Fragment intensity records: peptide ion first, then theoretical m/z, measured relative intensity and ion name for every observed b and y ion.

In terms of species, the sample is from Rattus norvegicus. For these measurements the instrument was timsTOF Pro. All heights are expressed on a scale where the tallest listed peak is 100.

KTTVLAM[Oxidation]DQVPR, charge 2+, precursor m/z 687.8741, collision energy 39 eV
430.266	100	b_4
499.299	49	y_4
543.350	12	b_5
614.326	65	y_5
832.398	49	y_7
876.450	62	b_8
945.482	96	y_8
1044.551	53	y_9
1145.598	71	y_10
1246.646	23	y_11

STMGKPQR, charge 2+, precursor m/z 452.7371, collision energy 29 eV
303.178	10	y_2
377.149	12	b_4
400.230	70	y_3
528.325	15	y_4
585.347	100	y_5
716.387	75	y_6
730.355	5	b_7
817.435	11	y_7

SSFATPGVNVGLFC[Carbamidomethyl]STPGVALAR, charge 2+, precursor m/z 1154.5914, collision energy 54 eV
322.140	28	b_3
393.177	63	b_4
494.225	100	b_5
591.277	23	b_6
648.299	34	b_7
683.420	52	y_7
747.367	29	b_8
784.468	32	y_8
861.410	30	b_9
871.500	28	y_9
960.479	34	b_10
1031.530	35	y_10
1130.584	20	b_12
1178.599	14	y_11
1277.652	19	b_13
1291.683	23	y_12
1348.704	18	y_13
1447.773	23	y_14
1561.816	15	y_15

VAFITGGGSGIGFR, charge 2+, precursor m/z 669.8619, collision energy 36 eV
318.181	36	b_3
322.187	7	y_2
379.209	10	y_3
431.265	10	b_4
492.293	1	y_4
532.313	5	b_5
549.314	9	y_5
589.334	7	b_6
636.346	9	y_6
646.356	4	b_7
693.368	12	y_7
703.377	4	b_8
750.389	12	y_8
790.409	6	b_9
807.411	74	y_9
847.431	2	b_10
908.458	100	y_10
960.515	4	b_11
1017.536	7	b_12
1021.543	23	y_11
1168.611	11	y_12
1239.648	6	y_13